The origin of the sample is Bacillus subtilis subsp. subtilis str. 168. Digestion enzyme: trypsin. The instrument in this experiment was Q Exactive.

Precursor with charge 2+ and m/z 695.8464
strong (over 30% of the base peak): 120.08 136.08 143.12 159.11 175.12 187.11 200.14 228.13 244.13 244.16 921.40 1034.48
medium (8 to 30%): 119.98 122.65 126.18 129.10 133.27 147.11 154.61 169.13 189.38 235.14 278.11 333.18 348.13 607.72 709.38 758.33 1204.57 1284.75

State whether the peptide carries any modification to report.
No reportable modification.

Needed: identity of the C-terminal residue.
Arginine (R).

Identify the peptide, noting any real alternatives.
- SVGILYGTMYMR, very strong

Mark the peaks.
ion	m/z
y1 +R	175.12
y6	758.33
y7 +Y	921.40
y8 +L	1034.48
b2 +SV	187.11
b3 +G	244.13
a2	159.11
immonium Y	136.08

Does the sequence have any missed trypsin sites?
Zero missed sites.

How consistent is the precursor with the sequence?
The calculated m/z equals 695.8465; accordingly, the error equals -0.2 ppm.

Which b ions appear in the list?
b2 and b3.

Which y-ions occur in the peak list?
y1, y6, y7 and y8.